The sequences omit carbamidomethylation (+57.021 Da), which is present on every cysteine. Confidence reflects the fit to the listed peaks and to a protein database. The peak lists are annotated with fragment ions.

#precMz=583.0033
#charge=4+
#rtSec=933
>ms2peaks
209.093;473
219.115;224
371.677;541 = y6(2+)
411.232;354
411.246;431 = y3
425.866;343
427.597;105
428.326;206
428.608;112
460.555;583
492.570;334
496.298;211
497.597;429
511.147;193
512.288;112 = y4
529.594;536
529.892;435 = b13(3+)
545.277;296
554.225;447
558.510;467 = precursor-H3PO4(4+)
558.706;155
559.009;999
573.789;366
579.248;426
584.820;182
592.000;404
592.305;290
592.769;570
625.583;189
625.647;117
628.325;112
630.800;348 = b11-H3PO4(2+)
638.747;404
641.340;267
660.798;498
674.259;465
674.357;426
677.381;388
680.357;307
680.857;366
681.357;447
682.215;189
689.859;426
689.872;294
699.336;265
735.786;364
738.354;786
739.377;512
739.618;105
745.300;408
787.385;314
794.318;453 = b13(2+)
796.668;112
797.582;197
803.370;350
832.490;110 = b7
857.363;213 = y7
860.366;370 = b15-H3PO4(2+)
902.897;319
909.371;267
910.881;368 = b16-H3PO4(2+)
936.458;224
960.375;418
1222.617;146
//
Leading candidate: VPRPPEREDS(+79.97)DNDDDTHVR
Est. probability: 0.90
Formula: C90H142N31O40P; Theoretical neutral mass: 2327.9768 Da; Precursor mass error: +3.1 ppm; Explained intensity: 18%; Bond coverage: 5 of 18; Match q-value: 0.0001; Observed mass: 2327.984 Da

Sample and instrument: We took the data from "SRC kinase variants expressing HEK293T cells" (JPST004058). The sample comes from Homo sapiens. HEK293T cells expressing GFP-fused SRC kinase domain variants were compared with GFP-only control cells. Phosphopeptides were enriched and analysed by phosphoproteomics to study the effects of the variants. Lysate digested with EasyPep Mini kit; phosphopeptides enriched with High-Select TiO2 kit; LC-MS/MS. Recorded for this sample: strain: HEK293T; material: cell lysate; extract: TiO2 phosphopeptide enrichment. Digest: trypsin.